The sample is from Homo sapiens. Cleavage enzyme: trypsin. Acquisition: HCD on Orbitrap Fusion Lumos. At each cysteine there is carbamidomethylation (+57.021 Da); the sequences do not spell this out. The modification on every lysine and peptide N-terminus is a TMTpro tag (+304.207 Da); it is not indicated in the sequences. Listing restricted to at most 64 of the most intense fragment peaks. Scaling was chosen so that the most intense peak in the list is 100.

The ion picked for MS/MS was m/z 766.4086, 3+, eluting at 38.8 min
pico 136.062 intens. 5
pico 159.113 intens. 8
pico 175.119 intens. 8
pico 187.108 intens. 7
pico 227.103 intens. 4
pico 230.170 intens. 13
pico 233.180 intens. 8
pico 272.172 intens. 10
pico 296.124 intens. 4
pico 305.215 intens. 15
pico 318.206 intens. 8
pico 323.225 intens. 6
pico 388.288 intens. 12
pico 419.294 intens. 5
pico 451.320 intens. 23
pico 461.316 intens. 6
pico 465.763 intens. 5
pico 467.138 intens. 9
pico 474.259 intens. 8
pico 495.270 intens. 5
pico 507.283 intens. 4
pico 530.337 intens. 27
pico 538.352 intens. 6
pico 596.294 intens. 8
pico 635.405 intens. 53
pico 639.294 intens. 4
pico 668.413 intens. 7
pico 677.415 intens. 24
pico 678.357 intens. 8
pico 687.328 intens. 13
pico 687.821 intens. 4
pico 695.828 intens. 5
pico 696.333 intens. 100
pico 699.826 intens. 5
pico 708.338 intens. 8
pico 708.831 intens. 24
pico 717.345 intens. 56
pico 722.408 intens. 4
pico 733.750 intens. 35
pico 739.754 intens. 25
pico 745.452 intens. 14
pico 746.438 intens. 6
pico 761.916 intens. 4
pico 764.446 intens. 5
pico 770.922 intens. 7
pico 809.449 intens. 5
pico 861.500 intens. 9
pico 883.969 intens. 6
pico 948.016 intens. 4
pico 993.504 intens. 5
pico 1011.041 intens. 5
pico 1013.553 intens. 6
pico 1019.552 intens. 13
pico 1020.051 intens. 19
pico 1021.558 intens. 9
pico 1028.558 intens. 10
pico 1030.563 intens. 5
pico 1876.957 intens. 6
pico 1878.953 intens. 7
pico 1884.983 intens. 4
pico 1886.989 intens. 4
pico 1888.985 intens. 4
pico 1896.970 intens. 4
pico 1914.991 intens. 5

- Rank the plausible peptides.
  RS[Phospho]PESCSKPEK
Conf.: 0.95

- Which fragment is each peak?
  {"tag ion": 305.215, "y(1)": 451.320, "b(1)": 461.316, "b(2)-98": 530.337, "y(3)": 677.415, "b(3)-17": 708.338, "y(7)^2": 722.408, "prec-98^3": 733.750, "b(8)-98^2": 761.916}

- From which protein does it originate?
  Protein ENL (MLLT1, Q03111), residues 474 to 484.

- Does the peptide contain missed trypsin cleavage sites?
  Yes; the enzyme missed 1, after R1.

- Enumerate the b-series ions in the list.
  b1.